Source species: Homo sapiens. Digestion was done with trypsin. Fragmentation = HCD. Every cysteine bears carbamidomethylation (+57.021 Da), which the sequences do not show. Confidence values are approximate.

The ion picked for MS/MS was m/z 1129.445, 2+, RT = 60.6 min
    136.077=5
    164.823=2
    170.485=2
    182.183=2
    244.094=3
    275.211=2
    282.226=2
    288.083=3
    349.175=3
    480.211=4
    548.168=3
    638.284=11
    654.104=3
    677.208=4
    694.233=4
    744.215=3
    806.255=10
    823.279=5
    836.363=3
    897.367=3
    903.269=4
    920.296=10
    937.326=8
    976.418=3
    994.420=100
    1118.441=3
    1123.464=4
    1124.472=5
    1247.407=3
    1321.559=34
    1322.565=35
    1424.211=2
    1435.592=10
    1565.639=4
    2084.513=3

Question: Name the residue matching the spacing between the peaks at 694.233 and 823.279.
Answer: The two peaks differ by 129.046; this matches glutamate (E), residue mass 129.043.

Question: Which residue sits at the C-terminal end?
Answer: The residue is lysine (K).

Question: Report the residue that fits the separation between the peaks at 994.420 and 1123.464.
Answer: Observed difference: 129.044. Matching residue: glutamate (E). Residue mass: 129.043.

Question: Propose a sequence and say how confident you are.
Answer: GDDYNEENPTEPGSDGTMSDK
How sure: 99%
Other candidates: n/a

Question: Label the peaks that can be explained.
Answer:
ion	m/z
imm Y	136.08
internal NE	244.09
b3	288.08
y3	349.18
y4	480.21
b5-17	548.17
y6	638.28
b6-17	677.21
b6	694.23
b7-17	806.26
b7	823.28
y9	897.37
b8-17	920.30
b8	937.33
y10-18	976.42
y10	994.42
y11	1123.46
y11 isotope	1124.47
y13	1321.56
y13 isotope	1322.57
y14	1435.59

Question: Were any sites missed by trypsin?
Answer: Count: 0.

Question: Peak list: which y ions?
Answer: y3, y4, y6, y9, y10, y11, y13 and y14.

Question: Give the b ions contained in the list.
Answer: b3, b6, b7 and b8.